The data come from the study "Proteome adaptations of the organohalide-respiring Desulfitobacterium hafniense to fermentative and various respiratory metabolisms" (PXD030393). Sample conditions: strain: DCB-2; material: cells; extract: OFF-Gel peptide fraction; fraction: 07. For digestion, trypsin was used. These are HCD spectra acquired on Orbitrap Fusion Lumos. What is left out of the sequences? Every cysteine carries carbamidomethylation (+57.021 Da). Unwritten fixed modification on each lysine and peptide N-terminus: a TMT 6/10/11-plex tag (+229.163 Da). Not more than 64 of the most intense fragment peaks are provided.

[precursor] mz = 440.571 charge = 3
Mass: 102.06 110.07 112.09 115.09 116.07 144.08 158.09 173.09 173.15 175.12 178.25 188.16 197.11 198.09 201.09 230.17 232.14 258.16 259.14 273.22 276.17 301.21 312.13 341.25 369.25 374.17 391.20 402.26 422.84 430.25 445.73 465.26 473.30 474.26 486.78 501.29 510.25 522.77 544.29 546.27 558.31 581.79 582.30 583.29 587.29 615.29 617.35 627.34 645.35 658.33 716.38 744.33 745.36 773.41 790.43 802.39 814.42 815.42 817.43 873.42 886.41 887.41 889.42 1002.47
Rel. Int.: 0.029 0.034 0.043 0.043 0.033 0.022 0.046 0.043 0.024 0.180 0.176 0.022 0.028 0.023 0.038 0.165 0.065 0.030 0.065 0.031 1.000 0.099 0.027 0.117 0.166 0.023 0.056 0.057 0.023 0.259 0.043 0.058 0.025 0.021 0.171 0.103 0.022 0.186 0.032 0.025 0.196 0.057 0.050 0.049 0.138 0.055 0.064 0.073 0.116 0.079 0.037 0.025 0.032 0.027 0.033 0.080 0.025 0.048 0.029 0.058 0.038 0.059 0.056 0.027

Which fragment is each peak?
y1 +R	175.12
y2 +T	276.17
y3 +D	391.20
y9++	445.73
y10++ +E	510.25
b1 +A	301.21
b2 +E	430.25
b3 +A	501.29
b4 +G	558.31
b5 +S	645.35
b6 +A	716.38
b7 +G	773.41
b8++ +R	465.26
b9++ +D	522.77
y1-NH3	158.09
y2-H2O	258.16
y2-NH3	259.14
y3-NH3	374.17
y5-NH3	587.29
y6-NH3	658.33
y7-NH3	745.36
y8-NH3	802.39
y9-NH3	873.42
y10-NH3	1002.47
b5-H2O	627.34
a1	273.22
a2	402.26
a3	473.30
a5	617.35
internal EA-CO	173.09
internal EA	201.09
imm. E	102.06
imm. R-NH3	112.09
intact tag	230.17

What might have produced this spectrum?
AEAGSAGRDTR [very strong]

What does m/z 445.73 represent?
At m/z 445.73: y9++, corresponding to the last 9 residues (AGSAGRDTR), charge 2+.

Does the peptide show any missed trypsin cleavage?
n = 1; after R8.

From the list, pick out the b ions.
b1, b2, b3, b4, b5, b6, b7, b8 and b9.

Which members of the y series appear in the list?
y1, y2, y3, y9 and y10.